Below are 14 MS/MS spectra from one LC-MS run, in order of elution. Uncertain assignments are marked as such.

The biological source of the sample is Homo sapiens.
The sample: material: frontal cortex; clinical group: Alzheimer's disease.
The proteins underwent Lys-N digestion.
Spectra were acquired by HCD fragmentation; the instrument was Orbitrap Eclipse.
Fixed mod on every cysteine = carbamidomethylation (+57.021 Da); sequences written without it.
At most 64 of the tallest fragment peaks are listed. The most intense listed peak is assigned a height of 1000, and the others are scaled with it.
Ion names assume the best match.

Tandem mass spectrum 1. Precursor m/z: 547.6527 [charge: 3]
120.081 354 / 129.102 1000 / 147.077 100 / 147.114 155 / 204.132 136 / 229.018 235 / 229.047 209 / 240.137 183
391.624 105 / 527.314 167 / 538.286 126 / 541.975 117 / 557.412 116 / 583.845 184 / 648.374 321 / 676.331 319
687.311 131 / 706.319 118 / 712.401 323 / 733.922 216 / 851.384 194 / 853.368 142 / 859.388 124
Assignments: 147.114 y1+ +K; 583.845 b9++; 648.374 b10++ +E; 712.401 b11++ +Q; 129.102 y1-H2O+; 733.922 y12-H2O++; 541.975 precursor-NH3+++
Top candidate: RELKQRLLEEQAK (more likely than not) / KRRVAEELALEQAK (less likely)

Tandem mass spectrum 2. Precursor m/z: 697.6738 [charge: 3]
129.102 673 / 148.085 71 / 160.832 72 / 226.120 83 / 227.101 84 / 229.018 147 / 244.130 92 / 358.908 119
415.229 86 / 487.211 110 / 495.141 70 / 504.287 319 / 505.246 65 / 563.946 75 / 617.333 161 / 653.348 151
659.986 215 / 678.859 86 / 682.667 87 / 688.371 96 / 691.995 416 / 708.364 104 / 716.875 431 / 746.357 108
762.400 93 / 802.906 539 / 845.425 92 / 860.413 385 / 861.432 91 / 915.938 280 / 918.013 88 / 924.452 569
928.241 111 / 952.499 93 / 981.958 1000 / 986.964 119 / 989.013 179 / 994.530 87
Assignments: 504.287 y8++; 617.333 y10++ +PE; 716.875 y12++ +QA; 802.906 y14++ +GD; 860.413 y15++ +D; 924.452 y16++ +Q; 981.958 y17++ +D; 244.130 b2+ +KD; 487.211 b4+ +QD; 708.364 y12-NH3++; 915.938 y16-NH3++; 226.120 b2-H2O+; 227.101 b2-NH3+; 691.995 precursor-NH3+++
Top candidate: KDQDGDQAPEYRGRTELL (highly likely)
Calculated monoisotopic mass: 2090.0029 Da | Intensity explained: 60% | Residues the ladder does not order: G5-D6, Q7-A8, P9-E10, Y11-L18

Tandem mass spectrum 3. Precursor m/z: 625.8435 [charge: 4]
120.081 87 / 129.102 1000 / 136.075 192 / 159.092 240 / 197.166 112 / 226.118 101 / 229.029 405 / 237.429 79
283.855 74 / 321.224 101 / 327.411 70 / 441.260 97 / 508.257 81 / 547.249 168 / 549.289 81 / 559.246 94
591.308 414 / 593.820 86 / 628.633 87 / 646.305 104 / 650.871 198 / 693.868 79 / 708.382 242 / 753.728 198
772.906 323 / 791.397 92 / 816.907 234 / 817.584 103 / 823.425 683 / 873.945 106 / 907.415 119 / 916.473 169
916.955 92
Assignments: 547.249 y5+; 650.871 y12++; 772.906 y14++ +ED; 823.425 y15++ +T; 549.289 y15+++; 916.473 y16++ +W; 753.728 y20+++; 593.820 y21++++ +I; 708.382 b12++; 159.092 Imm-W
Top candidate: KIKDIAWTEDSKRIAVVGEGRE (highly likely)
Calculated monoisotopic mass: 2499.3445 Da | Intensity explained: 38% | Residues the ladder does not order: K3-A6, E9-D10, S11-K12, R13-V17, G18-E22

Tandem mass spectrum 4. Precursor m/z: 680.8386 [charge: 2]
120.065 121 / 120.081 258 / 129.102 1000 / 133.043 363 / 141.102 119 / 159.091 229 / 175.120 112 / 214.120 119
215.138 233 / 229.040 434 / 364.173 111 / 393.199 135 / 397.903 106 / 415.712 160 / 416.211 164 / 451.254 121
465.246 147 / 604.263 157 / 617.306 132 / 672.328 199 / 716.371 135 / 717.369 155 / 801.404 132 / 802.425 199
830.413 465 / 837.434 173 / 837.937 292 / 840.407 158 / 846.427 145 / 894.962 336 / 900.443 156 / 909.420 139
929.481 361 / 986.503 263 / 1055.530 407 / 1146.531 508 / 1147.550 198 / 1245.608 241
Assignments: 215.138 y2+ +VP; 617.306 b6+; 716.371 b7+ +V; 830.413 b8+ +N; 415.712 b8++; 929.481 b9+ +V; 465.246 b9++; 986.503 b10+ +G; 1146.531 b11+ +C; 1245.608 b12+ +V; 802.425 a8+; 672.328 precursor-NH3++; 133.043 Imm-C(cam); 416.211 b8++ iso1
Top candidate: KLGGTCVNVGCVP (almost certain)
Calculated monoisotopic mass: 1359.6639 Da | Intensity explained: 40% | Residues the ladder does not order: K1-C6

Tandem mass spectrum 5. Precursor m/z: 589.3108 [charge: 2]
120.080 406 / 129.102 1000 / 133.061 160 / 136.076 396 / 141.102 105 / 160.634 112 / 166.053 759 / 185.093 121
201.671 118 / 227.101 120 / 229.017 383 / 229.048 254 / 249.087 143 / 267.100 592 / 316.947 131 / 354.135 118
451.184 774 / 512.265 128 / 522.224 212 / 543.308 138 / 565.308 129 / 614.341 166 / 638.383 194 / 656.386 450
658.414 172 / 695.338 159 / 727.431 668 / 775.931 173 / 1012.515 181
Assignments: 166.053 y1+ +M(+15.99); 267.100 y2+ +T; 354.135 y3+ +S; 451.184 y4+ +P; 522.224 y5+ +A; 543.308 b5+; 656.386 b6+ +L; 727.431 b7+ +A; 249.087 y2-H2O+; 638.383 b6-H2O+; 185.093 PS internal
Top candidate: KEITALAPSTM(+15.99) (almost certain)
Calculated monoisotopic mass: 1176.6060 Da | Intensity explained: 49% | Residues the ladder does not order: K1-A5

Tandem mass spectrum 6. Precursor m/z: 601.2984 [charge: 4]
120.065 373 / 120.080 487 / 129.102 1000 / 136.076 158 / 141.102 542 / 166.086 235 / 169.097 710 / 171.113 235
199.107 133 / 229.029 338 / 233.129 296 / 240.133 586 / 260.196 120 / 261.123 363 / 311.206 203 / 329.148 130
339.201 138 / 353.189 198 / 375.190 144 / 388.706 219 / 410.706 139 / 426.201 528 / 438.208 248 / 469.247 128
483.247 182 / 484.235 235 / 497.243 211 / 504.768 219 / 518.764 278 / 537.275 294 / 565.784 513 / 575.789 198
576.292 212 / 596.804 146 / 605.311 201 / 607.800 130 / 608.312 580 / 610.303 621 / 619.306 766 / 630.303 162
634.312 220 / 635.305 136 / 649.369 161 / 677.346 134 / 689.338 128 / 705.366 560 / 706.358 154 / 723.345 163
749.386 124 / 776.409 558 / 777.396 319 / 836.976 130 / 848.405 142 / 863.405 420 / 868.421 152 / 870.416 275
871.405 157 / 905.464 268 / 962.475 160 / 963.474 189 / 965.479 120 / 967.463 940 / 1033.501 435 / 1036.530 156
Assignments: 120.065 y1+ +T; 608.312 y5+; 723.345 y6+ +D; 870.416 y7+ +F; 967.463 y8+ +P; 484.235 y8++; 649.369 b6+; 1036.530 b9+ +MQQ; 518.764 b9++; 575.789 b11++ +GG; 619.306 b12++ +S; 610.303 b12-H2O++; 596.804 precursor-H2O++++; 120.080 Imm-F; 576.292 b11++ iso1
Top candidate: KNVLGHMQQGGSPTPFDRNFAT (highly likely)
Calculated monoisotopic mass: 2401.1597 Da | Intensity explained: 30% | Residues the ladder does not order: K1-H6, M7-Q9, P13-T14, R18-A21

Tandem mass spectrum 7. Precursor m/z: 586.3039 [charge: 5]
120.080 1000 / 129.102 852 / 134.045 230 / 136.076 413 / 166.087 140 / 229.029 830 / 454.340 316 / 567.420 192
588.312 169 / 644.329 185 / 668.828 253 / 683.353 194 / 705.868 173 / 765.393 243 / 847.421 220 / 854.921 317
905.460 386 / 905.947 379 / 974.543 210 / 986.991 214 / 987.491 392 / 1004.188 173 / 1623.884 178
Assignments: 134.045 y1+ +D; 854.921 y14++; 905.460 y15++ +T; 986.991 y16++ +Y; 454.340 b4+; 567.420 b5+ +L; 120.080 Imm-F; 136.076 Imm-Y; 987.491 y16++ iso1
Top candidate: KVILLDGSEYTCDVEKRSRGQVLFD (highly likely)
Calculated monoisotopic mass: 2926.4859 Da | Intensity explained: 45% | Residues the ladder does not order: K1-L4, D6-E9, C12-F24

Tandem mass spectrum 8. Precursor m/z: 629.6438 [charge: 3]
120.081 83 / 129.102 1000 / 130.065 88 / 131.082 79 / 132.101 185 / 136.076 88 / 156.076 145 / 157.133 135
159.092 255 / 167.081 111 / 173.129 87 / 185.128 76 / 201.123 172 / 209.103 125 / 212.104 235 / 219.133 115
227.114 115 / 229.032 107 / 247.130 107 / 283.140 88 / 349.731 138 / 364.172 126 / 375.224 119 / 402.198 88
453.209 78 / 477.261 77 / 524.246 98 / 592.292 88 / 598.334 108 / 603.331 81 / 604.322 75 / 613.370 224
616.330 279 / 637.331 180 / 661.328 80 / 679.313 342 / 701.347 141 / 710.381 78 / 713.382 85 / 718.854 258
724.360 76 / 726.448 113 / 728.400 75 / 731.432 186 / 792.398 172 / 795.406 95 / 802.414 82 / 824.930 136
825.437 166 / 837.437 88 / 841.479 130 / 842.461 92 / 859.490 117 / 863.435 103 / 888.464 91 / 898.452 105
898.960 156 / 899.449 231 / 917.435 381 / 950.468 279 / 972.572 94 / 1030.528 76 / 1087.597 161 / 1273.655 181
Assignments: 132.101 y1+ +I; 219.133 y2+ +S; 604.322 b11++; 661.328 b12++ +N; 718.854 b13++ +D; 201.123 y2-H2O+
Top candidate: KAISEELDHALNDMTSI (highly likely)
Calculated monoisotopic mass: 1885.9091 Da | Intensity explained: 9% | Residues the ladder does not order: K1-L11, M14-T15
Probable co-eluting peptide: KSADTLWDIQKDLKDL (3+, m/z 630.34): 247.130 y2+; 375.224 y3+; 402.198 b4+; 603.331 y5+; 616.330 b6+; 731.432 y6+; 859.490 y7+; 917.435 b8+; 972.572 y8+; 1087.597 y9+

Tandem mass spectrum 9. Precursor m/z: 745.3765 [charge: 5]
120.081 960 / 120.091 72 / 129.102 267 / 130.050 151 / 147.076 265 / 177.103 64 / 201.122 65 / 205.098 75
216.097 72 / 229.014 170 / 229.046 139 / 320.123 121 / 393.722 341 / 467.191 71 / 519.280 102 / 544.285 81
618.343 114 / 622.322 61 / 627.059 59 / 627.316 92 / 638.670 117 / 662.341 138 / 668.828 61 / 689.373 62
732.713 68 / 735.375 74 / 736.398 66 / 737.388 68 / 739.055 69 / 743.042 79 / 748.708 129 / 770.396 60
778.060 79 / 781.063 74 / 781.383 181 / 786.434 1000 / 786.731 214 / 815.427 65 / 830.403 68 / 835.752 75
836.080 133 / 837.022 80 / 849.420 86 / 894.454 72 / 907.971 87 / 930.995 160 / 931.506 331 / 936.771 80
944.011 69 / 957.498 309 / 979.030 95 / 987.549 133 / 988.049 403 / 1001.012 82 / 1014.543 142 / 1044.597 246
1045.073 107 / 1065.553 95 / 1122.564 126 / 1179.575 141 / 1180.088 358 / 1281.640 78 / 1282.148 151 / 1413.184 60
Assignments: 519.280 y5+; 618.343 y6+ +V; 689.373 y7+ +A; 786.434 y8+ +P; 393.722 y8++; 1014.543 y10+ +DL; 544.285 b9++; 907.971 b15++; 957.498 b16++ +V; 638.670 b16+++; 1001.012 b17++ +S; 1122.564 b19++ +QD; 748.708 b19+++; 1179.575 b20++ +N; 786.731 b20+++; 835.752 b21+++ +F; 1281.640 b22++ +G; 129.102 y1-H2O+; 770.396 b7-H2O+; 177.103 FG-CO internal; 201.122 LS internal; 205.098 FG internal; 216.097 SQ internal; 320.123 GFD internal; 467.191 FGFD internal; 120.081 Imm-F; 836.080 b21+++ iso1; 1282.148 b22++ iso1
Top candidate: KAAMRETWLSENQRLVSQDNFGFDLPAVEAATK (highly likely)
Calculated monoisotopic mass: 3721.8522 Da | Intensity explained: 54% | Residues the ladder does not order: K1-L9, S10-L15, Q18-D19, D24-L25, E29-K33

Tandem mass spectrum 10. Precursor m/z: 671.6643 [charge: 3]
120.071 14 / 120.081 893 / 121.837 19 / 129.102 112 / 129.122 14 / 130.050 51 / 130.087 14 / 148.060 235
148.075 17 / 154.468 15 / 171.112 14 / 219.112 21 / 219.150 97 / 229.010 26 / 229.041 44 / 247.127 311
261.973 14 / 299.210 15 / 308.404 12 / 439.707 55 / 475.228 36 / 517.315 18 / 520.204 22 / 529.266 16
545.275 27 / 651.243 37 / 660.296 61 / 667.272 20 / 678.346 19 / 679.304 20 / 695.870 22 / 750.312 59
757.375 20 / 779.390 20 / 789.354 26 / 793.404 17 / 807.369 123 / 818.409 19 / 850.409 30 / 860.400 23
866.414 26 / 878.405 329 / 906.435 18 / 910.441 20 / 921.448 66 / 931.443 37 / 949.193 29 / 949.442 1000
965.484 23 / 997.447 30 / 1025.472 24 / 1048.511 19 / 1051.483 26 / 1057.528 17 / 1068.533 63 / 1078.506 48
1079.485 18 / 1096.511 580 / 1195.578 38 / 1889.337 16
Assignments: 678.346 y6+; 779.390 y7+ +T; 910.441 y8+ +M; 850.409 y15++; 529.266 b5+; 757.375 b7+ +VE; 129.102 y1-H2O+; 130.087 y1-NH3+; 120.081 Imm-F
Top candidate: KNATNVEQAFMTM(+15.99)AAEIK (highly likely)
Calculated monoisotopic mass: 2011.9707 Da | Intensity explained: 23% | Residues the ladder does not order: K1-A3, T4-N5, V6-E7, Q8-F10, M13-K18
Probable co-eluting peptide: KAVMDDFAAFVE (2+, m/z 671.82): 148.060 y1+; 247.127 y2+; 545.275 b5+; 660.296 b6+; 807.369 b7+; 878.405 b8+; 949.442 b9+; 1096.511 b10+; 1195.578 b11+

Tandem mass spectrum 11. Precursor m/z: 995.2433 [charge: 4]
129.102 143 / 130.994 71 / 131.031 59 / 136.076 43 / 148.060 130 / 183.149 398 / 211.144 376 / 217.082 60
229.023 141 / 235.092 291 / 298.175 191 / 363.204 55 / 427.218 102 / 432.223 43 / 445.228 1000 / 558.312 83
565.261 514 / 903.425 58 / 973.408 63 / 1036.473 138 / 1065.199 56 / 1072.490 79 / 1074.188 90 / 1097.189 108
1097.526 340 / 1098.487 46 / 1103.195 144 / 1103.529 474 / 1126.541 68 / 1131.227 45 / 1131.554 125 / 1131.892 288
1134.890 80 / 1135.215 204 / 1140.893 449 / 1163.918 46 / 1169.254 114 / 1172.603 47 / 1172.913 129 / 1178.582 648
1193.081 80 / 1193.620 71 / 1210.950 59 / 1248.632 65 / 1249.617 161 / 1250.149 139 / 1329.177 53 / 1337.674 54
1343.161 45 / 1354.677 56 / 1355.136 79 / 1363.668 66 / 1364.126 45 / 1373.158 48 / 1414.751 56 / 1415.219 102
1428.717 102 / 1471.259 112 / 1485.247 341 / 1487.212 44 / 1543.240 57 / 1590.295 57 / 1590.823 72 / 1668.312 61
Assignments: 148.060 y1+ +E; 235.092 y2+ +S; 445.228 y4+ +PL; 558.312 y5+ +L; 363.204 b3+ +KAY; 565.261 b5+ +SD; 1036.473 b10+; 903.425 b24+++; 1074.188 b29+++; 1103.195 b30+++ +S; 1140.893 b31+++ +L; 1178.582 b32+++ +L; 1210.950 b33+++ +P; 1248.632 b34+++ +L; 217.082 y2-H2O+; 427.218 y4-H2O+; 432.223 b4-H2O+; 183.149 LP-CO internal; 211.144 LP internal; 298.175 PLS internal; 136.076 Imm-Y; 1103.529 b30+++ iso1
Top candidate: KAYSDPSTGEPATYGELQQRCRPDQLTGLSLLPLSE (highly likely)
Calculated monoisotopic mass: 3976.9477 Da | Intensity explained: 57% | Residues the ladder does not order: K1-Y3, S4-D5, P6-E10, P11-D24, Q25-L29

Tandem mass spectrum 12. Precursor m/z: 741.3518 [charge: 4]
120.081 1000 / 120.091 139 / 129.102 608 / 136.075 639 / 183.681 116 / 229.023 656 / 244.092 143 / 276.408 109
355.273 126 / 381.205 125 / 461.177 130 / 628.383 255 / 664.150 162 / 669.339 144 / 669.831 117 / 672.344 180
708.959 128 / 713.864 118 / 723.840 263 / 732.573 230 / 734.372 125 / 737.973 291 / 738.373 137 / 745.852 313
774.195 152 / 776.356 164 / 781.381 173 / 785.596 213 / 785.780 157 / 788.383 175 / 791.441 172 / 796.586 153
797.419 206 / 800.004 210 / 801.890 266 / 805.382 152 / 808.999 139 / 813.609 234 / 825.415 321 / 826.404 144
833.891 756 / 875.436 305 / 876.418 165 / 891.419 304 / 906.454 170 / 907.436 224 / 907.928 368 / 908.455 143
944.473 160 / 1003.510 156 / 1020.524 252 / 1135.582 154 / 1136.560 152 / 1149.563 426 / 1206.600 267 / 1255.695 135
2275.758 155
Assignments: 461.177 y4+; 776.356 y7+ +LMA; 723.840 y13++; 805.382 y14++ +Y; 833.891 y15++ +G; 907.436 y16++ +F; 355.273 b3+ +KLI; 628.383 b5+ +SW; 791.441 b6+ +Y; 906.454 b7+ +D; 1020.524 b8+ +N; 1149.563 b9+ +E; 801.890 y15-CH4SO++; 120.081 Imm-F; 136.075 Imm-Y
Top candidate: KLISWYDNEFGYSNRVVDLMAHM(+15.99)AS (more likely than not) / KLISWYDNEFGYSNRVVDLM(+15.99)AHMAS (less likely)

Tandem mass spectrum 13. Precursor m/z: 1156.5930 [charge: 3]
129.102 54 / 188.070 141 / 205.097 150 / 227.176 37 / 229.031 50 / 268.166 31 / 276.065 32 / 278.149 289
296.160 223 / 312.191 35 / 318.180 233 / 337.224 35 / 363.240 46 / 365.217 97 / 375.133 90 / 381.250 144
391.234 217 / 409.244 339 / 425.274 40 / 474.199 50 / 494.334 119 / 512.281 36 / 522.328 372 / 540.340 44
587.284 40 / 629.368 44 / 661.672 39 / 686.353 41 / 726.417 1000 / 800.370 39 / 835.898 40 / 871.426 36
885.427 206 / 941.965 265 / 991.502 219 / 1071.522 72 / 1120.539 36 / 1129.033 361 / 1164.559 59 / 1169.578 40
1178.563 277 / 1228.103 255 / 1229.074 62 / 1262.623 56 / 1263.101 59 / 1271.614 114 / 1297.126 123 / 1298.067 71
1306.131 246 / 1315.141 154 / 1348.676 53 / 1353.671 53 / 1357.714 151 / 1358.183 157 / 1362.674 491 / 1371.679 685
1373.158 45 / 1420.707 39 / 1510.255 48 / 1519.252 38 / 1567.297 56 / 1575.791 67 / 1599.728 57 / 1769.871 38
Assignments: 205.097 y1+ +W; 318.180 y2+ +I; 629.368 y5+ +PTI; 726.417 y6+ +P; 512.281 b5+; 1599.728 b14+; 800.370 b14++; 835.898 b15++ +A; 1769.871 b16+ +V; 885.427 b16++; 941.965 b17++ +I; 991.502 b18++ +V; 1071.522 b19++ +C; 1129.033 b20++ +D; 1178.563 b21++ +V; 1228.103 b22++ +V; 1271.614 b23++ +S; 1315.141 b24++ +S; 1371.679 b25++ +L; 1519.252 b28++ +PPT; 1575.791 b29++ +I; 1120.539 b20-NH3++; 1169.578 b21-H2O++; 1262.623 b23-H2O++; 1263.101 b23-NH3++; 1306.131 b24-H2O++; 1362.674 b25-H2O++; 1510.255 b28-H2O++; 1567.297 b29-NH3++; 227.176 II internal; 276.065 CD internal; 278.149 PTP-H2O internal; 296.160 PTP internal; 312.191 PTI internal; 375.133 VCD internal; 409.244 LPPT internal; 425.274 PTII internal; 474.199 VCDV internal; 522.328 PPTII internal
Top candidate: KNAPTPQEFREGEDAVIVCDVVSSLPPTIIW (almost certain)
Calculated monoisotopic mass: 3466.7443 Da | Intensity explained: 78% | Residues the ladder does not order: K1-T5, P6-D14, P27-T28

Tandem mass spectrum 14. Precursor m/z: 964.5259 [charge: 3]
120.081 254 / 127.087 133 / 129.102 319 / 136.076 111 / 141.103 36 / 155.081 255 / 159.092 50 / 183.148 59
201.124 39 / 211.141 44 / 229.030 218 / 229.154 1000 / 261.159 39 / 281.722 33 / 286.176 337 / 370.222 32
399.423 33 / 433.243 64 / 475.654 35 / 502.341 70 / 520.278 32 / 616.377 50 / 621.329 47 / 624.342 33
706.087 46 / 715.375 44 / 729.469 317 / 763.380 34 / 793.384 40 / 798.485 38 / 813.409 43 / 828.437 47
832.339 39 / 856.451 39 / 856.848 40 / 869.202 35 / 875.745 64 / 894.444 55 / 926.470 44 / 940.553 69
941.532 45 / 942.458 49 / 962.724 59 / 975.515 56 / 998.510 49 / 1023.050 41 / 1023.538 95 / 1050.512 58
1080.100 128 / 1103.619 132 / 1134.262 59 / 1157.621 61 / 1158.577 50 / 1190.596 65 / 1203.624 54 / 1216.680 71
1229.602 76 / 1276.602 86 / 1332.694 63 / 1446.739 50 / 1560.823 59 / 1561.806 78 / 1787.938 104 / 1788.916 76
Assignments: 229.154 y2+ +PL; 286.176 y3+ +G; 433.243 y4+ +F; 520.278 y5+ +S; 621.329 y6+ +T; 1561.806 y14+; 1788.916 y16+ +LN; 502.341 b4+; 616.377 b6+ +GG; 729.469 b7+ +L; 940.553 b9+ +PN; 1103.619 b10+ +Y; 1560.823 b14+; 1787.938 b16+ +QV; 1023.050 b18++ +KE; 715.375 y13-NH3++; 1158.577 y21-NH3++; 127.087 GP-CO internal; 155.081 GP internal; 261.159 LF internal; 120.081 Imm-F; 136.076 Imm-Y
Top candidate: KLFIGGLPNYLNDDQVKELLTSFGPL (almost certain)
Calculated monoisotopic mass: 2890.5480 Da | Intensity explained: 56% | Residues the ladder does not order: K1-I4, P8-N9, L11-N12, Q15-V16, K17-E18, P25-L26